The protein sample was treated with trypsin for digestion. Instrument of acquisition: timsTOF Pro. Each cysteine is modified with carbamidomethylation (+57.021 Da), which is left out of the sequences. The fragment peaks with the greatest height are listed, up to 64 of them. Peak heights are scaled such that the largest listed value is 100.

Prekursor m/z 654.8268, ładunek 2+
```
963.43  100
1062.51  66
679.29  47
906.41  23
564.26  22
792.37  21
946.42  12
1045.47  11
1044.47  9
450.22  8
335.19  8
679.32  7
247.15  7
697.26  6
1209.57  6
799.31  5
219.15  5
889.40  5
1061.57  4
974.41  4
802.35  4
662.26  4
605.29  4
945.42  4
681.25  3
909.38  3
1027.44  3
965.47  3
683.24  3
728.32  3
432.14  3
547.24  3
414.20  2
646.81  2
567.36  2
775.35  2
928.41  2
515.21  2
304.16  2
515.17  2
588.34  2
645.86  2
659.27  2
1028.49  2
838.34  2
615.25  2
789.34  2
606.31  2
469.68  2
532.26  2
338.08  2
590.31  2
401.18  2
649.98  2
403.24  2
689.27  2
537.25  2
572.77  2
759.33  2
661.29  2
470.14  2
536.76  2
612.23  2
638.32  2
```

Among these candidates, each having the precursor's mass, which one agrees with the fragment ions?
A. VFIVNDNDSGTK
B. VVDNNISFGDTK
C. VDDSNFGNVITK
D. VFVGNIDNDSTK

Choice D (VFVGNIDNDSTK). Compare the matched b and y ions: 4 for A, 2 for B, 2 for C and 12 for D.

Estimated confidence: confident, 99%
What each peak is:
m/z 335.19: y(3)
m/z 450.22: y(4)
m/z 564.26: y(5)
m/z 679.29: y(6)
m/z 792.37: y(7)
m/z 906.41: y(8)
m/z 963.43: y(9)
m/z 1062.51: y(10)
m/z 1209.57: y(11)
m/z 605.29: y(11)(2+)
m/z 247.15: b(2)
m/z 403.24: b(4)
m/z 547.24: y(5)-NH3
m/z 662.26: y(6)-NH3
m/z 775.35: y(7)-NH3
m/z 889.40: y(8)-NH3
m/z 945.42: y(9)-H2O
m/z 946.42: y(9)-NH3
m/z 1045.47: y(10)-NH3
m/z 219.15: a(2)
m/z 432.14: internal-DNDS